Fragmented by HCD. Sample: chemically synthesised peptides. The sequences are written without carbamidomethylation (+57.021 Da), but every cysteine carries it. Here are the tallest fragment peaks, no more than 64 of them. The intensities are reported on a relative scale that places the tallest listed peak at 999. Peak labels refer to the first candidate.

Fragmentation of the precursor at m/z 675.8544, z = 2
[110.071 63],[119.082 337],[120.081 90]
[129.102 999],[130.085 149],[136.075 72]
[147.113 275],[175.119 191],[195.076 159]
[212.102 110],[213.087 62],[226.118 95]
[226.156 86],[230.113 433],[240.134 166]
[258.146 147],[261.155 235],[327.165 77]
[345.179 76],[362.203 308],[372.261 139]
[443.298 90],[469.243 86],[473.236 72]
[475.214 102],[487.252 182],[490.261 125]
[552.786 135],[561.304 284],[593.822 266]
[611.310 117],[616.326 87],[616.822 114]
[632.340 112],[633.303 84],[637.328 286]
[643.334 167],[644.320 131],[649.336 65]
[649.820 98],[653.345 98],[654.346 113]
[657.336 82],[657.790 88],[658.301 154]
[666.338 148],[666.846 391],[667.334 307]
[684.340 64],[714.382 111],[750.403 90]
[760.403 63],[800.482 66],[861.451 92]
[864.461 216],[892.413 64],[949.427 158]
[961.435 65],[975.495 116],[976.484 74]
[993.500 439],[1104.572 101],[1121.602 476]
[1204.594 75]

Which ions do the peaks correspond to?
147.113 [y1 +K], 261.155 [y2 +N], 362.203 [y3 +T], 490.261 [y4 +Q], 637.328 [y5 +F], 750.403 [y6 +L], 864.461 [y7 +N], 993.500 [y8 +E], 1121.602 [y9 +K], 561.304 [y9(2+)], 230.113 [b2 +TQ], 487.252 [b4 +KE], 714.382 [b6 +NL], 861.451 [b7 +F], 1204.594 [b10 +QTN], 129.102 [y1-18], 130.085 [y1-17], 345.179 [y3-17], 473.236 [y4-17], 975.495 [y8-18], 976.484 [y8-17], 1104.572 [y9-17], 552.786 [y9-17(2+)], 616.326 [y10-18(2+)], 616.822 [y10-17(2+)], 212.102 [b2-18], 213.087 [b2-17], 469.243 [b4-18], 666.846 [precursor-18(2+)], 667.334 [precursor-17(2+)], 240.134 [int(KE-18)], 258.146 [int(KE)], 120.081 [Imm-F]

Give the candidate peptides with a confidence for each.
- TQKENLFQTNK 0.99